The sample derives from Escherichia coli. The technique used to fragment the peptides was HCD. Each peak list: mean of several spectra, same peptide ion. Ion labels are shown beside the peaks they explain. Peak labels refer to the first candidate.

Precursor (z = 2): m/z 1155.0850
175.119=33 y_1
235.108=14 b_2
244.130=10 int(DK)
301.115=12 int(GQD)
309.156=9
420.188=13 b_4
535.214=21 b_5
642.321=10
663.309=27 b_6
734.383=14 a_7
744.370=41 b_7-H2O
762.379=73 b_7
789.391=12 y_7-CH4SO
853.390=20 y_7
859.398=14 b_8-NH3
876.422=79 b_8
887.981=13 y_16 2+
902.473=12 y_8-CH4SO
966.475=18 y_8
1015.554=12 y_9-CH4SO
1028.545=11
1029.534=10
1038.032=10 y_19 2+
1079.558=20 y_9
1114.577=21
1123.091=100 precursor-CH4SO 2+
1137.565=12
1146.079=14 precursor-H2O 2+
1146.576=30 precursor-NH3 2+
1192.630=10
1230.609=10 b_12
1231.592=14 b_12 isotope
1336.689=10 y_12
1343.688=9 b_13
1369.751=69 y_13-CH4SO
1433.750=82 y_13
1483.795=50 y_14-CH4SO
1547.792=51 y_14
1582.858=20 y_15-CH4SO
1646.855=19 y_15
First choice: YAGQDKVNPGSIILSAEM[Oxidation]MLR
Est. probability: 55%
Other possibilities: YAGQDKVNPGSIILSAEMM[Oxidation]LR (45%)
Source protein: Isocitrate dehydrogenase [NADP] (icd, P08200)
Protein positions: 345-365
Species: Escherichia coli